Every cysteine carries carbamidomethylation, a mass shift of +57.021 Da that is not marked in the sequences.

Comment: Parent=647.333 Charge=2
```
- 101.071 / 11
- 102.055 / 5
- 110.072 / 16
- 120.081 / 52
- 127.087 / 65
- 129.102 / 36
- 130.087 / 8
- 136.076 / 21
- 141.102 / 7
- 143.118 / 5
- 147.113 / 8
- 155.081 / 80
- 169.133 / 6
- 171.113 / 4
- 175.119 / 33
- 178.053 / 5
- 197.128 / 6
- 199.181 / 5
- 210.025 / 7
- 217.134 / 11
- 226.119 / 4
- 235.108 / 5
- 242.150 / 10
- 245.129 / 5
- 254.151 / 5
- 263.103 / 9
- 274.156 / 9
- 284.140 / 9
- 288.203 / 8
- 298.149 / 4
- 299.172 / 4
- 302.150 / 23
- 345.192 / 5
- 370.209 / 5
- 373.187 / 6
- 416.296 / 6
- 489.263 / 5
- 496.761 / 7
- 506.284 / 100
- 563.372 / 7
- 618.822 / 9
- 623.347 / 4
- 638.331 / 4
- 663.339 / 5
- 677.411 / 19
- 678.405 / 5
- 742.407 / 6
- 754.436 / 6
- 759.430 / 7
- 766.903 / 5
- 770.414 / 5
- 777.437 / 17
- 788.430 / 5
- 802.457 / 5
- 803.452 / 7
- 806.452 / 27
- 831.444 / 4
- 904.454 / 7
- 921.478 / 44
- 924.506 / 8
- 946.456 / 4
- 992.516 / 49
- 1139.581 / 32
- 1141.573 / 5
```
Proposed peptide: GPFADENFKLR
Certainty: firm
Explained intensity: 57% | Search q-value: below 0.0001 | Protein: Peptidyl-prolyl cis-trans isomerase H (PPIH, O43447) | Protein positions: 93-103 | Organism: Homo sapiens
Labelled peaks: 102.055 imm(E), 120.081 imm(F), 127.087 a2, 155.081 b2, 175.119 y1, 217.134 internal-PF-CO, 245.129 internal-PF, 274.156 a3, 284.140 b3-H2O, 288.203 y2, 302.150 b3, 345.192 a4, 373.187 b4, 416.296 y3, 496.761 y8²⁺, 563.372 y4, 618.822 y10²⁺, 638.331 parent-H2O²⁺, 677.411 y5, 806.452 y6, 904.454 y7-NH3, 921.478 y7, 992.516 y8, 1139.581 y9

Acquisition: Organism: Homo sapiens. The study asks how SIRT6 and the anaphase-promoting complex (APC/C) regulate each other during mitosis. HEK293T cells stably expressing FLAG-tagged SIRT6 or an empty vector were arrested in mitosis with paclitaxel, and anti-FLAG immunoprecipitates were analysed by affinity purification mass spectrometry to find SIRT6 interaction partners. Sample conditions: strain: HEK293T; material: cells; treatment: paclitaxel (mitotic arrest); time: mitosis; medium: DMEM with 10% fetal bovine serum; extract: anti-FLAG immunoprecipitation, in-gel digest. Digestion enzyme: trypsin. Fragmentation by HCD; spectra measured on Q Exactive HF.